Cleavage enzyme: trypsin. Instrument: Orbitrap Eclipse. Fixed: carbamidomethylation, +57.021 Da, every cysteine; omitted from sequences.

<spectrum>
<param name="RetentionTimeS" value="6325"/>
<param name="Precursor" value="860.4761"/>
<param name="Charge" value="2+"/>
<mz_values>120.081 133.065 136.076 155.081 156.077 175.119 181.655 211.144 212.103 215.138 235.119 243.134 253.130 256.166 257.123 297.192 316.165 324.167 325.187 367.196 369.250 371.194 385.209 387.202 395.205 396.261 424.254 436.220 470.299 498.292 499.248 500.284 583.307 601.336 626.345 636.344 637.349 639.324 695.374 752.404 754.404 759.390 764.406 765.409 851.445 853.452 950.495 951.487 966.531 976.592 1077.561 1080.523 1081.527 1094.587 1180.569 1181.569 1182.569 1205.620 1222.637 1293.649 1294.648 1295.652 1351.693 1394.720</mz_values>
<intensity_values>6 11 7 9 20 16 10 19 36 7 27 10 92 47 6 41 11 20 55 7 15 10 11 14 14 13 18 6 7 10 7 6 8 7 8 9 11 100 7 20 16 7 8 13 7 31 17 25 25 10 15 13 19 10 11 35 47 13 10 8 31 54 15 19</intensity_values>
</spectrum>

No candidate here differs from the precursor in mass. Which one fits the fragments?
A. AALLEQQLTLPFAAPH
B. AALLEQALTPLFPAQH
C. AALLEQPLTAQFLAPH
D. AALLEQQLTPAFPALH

Select A (AALLEQQLTLPFAAPH). Ion types: b and y; matched: 16 for A, 8 for B, 10 for C and 12 for D.

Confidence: almost certain, 99%
What each peak is: 156.077 (y1) | 253.130 (y2) | 324.167 (y3) | 395.205 (y4) | 639.324 (y6) | 752.404 (y7) | 853.452 (y8) | 966.531 (y9) | 1094.587 (y10) | 1222.637 (y11) | 1351.693 (y12) | 256.166 (b3) | 369.250 (b4) | 498.292 (b5) | 626.345 (b6) | 754.404 (b7) | 235.119 (y2-H2O) | 1077.561 (y10-NH3) | 1205.620 (y11-NH3) | 470.299 (a5) | 316.165 (int PFA) | 371.194 (int LEQ) | 387.202 (int PFAA) | 499.248 (int LEQQ) | 120.081 (imm. F)